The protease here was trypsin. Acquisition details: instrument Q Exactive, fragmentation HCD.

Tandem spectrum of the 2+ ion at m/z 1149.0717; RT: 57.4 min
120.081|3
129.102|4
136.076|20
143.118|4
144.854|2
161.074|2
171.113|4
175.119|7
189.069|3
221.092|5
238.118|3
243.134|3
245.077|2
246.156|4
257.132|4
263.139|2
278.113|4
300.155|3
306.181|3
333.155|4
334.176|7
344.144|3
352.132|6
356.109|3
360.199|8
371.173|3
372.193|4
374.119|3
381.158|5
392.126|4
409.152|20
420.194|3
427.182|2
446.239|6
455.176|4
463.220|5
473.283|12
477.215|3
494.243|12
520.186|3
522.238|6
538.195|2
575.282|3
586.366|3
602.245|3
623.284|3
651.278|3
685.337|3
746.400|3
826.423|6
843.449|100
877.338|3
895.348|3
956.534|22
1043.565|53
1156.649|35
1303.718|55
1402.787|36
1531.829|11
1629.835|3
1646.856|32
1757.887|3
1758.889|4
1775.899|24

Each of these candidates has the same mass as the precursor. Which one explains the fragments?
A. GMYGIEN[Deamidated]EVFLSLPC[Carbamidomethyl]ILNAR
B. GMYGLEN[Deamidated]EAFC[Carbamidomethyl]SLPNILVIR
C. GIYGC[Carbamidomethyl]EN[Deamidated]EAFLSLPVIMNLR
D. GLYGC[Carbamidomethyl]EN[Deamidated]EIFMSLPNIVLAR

A, that is, GMYGIEN[Deamidated]EVFLSLPC[Carbamidomethyl]ILNAR. Match counts for b and y ions: 21 for A, 11 for B, 3 for C and 4 for D.

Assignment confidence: 0.99
Ions assigned: 843.449 (y7), 1303.718 (y11), 1043.565 (y9), 1402.787 (y12), 1156.649 (y10), 1646.856 (y14), 1775.899 (y15), 956.534 (y8), 136.076 (immonium Y), 409.152 (b4), 494.243 (a5), 473.283 (y4), 1531.829 (y13), 360.199 (y3), 175.119 (y1), 334.176 (YGI internal), 352.132 (b3), 826.423 (y7-NH3), 522.238 (b5), 381.158 (a4), 221.092 (YG internal), 463.220 (YGIE internal), 246.156 (y2), 1758.889 (y15-H2O iso1), 171.113 (GI internal), 143.118 (GI-CO internal), 374.119 (EN[Deamidated]E internal), 1629.835 (y14-NH3), 586.366 (y5), 877.338 (b8-H2O), 344.144 (N[Deamidated]EV internal), 651.278 (b6), 189.069 (b2), 1757.887 (y15-H2O), 356.109 (EN[Deamidated]E-H2O internal), 895.348 (b8), 746.400 (y6), 120.081 (immonium F), 300.155 (GIE internal), 623.284 (a6), 243.134 (IE internal), 371.173 (LPC[Carbamidomethyl] internal), 245.077 (EN[Deamidated] internal), 161.074 (a2)